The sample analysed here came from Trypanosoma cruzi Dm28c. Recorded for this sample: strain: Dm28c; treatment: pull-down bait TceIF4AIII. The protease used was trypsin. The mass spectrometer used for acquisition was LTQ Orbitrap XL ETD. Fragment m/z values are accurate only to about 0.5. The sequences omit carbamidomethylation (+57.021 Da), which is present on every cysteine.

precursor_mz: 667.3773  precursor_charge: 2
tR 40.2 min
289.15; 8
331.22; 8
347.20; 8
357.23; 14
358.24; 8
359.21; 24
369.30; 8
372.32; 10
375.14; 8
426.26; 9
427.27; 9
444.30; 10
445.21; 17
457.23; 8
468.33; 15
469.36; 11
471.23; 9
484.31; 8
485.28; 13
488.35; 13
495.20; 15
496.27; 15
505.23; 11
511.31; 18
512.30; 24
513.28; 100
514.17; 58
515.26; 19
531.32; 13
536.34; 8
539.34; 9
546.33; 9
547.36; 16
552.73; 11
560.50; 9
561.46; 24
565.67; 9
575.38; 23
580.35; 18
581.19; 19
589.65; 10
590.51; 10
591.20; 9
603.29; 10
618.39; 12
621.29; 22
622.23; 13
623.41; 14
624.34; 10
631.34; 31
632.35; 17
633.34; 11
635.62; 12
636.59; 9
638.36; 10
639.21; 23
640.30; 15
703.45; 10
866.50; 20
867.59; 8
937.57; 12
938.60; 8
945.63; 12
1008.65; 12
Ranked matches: {"VLLAAYQSVQNK": "99%"}
Mods: none
Chemical formula: C60H100N16O18
Monoisotopic mass: 1332.7402 Da
Precursor mass error: -0.1 ppm
Explained intensity: 20%
Backbone bonds with an ion: 8 of 11
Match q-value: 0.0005
Taxon: Trypanosoma cruzi
Neutral mass: 1332.740 Da
Order not fixed by the main ion series: V1-L2, Q10-K12
Ion assignments:
369.30: a4
468.33: b5
488.35: y4
561.46: y10++
575.38: y5
631.34: b6
703.45: y6
866.50: y7
867.59: y7 13C
937.57: y8
938.60: y8 13C
945.63: b9
1008.65: y9